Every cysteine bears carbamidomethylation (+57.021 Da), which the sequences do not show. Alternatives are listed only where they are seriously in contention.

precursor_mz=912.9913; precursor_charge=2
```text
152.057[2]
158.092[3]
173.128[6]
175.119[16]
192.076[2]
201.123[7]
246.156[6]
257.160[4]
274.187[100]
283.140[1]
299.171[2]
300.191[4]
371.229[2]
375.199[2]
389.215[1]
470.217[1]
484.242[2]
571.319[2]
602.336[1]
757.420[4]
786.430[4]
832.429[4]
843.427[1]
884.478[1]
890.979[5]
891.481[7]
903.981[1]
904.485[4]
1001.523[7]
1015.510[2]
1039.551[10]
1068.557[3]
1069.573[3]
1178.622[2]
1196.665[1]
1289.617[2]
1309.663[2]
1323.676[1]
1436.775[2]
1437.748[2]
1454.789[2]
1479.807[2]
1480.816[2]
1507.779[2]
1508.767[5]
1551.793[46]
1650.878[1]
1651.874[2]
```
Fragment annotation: 175.119 y1; 274.187 y2; 389.215 y3; 757.420 y7; 1039.551 y10; 201.123 b2; 300.191 b3; 371.229 b4; 786.430 b7; 1068.557 b10; 1323.676 b13; 1436.775 b14; 1551.793 b15; 158.092 y1-17; 257.160 y2-17; 1178.622 y11-17; 1309.663 y12-17; 1507.779 y14-18; 1508.767 y14-17; 173.128 a2; 903.981 p-18^2; 904.485 p-17^2; 283.140 int(PAN); 299.171 int(VAQ); 484.242 int(PSALD)
Candidate: TVVAQMRPANPSALDVR
P(correct): 99%
Modifications: none; Elemental formula: C77H133N25O24S; Theoretical neutral mass: 1823.9676 Da; Bond coverage: 9 of 16; Protein: Efflux transporter, RND family, MFP subunit (SPO1497, Q5LTB7); Protein positions: 90-106; Species: Ruegeria pomeroyi; Precursor neutral mass: 1823.968 Da

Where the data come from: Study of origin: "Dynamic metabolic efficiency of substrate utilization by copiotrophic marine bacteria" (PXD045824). Species listed for the study: Alteromonas macleodii and Ruegeria pomeroyi DSS-3. Conditions of this sample: strain: DSS-3; material: cells; medium: glucose + acetate. Protein cleavage by trypsin. The mass spectrometer was Orbitrap Fusion.